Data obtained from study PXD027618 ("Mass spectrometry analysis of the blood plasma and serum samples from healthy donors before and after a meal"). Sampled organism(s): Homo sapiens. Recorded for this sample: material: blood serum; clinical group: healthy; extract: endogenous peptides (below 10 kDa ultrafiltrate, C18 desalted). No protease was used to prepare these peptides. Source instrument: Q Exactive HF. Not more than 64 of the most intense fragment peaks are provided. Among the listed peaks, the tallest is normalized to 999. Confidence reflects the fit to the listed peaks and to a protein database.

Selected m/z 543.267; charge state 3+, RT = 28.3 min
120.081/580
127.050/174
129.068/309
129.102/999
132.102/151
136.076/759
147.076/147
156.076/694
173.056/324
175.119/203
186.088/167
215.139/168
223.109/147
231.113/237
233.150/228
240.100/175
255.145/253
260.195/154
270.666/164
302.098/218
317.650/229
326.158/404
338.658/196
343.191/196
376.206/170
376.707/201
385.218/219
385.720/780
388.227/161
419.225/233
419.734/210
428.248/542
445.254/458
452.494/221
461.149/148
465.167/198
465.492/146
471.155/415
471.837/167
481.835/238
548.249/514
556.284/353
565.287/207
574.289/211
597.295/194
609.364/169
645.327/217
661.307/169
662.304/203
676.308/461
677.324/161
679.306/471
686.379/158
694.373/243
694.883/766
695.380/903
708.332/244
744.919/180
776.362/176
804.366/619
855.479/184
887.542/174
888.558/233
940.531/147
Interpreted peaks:
m/z 156.076: y1+
m/z 255.145: y2+
m/z 597.295: y5+
m/z 548.249: b4+
m/z 676.308: b5+
m/z 338.658: b5++
m/z 804.366: b6+
m/z 708.332: y6-NH3+
m/z 120.081: Imm-F
ID: DRFEQQVQNLDVH
Posterior probability: 99%
Also possible: none
Modifications: none
Elemental formula: C69H106N22O24
Protein's organism: Homo sapiens
Residues whose order the peaks leave open: D1-E4, V7-Q8, N9-D11